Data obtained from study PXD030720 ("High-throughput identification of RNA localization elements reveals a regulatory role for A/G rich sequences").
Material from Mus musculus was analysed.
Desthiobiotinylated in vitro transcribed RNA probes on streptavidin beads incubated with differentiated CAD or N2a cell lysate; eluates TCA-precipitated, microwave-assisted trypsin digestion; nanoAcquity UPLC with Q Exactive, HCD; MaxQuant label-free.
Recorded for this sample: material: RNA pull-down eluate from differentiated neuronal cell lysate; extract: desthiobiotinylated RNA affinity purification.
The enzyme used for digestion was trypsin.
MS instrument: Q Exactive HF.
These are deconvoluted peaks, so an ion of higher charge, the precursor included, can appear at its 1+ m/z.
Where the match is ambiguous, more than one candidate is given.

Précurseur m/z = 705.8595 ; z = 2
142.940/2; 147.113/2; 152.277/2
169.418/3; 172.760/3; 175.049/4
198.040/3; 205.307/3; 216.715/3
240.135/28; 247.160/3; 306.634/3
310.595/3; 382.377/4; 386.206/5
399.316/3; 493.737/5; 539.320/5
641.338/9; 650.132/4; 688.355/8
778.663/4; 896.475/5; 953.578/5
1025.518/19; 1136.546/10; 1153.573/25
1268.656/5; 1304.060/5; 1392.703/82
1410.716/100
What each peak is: 147.113 y1, 539.320 y4, 896.475 y7, 1025.518 y8, 1153.573 y9, 641.338 y10 2+, 386.206 b3, 1136.546 y9-NH3, 240.135 b2-H2O, 1410.716 precursor
Shortlist:
* EKQEEIDTYKK [0.99]
PTMs: none
Calculated mass: 1409.7038 Da
From protein: ELKS/Rab6-interacting/CAST family member 1 (Erc1, Q99MI1)
Observed mass: 1409.704 Da
Residues the ladder does not order: E5-D7, T8-K10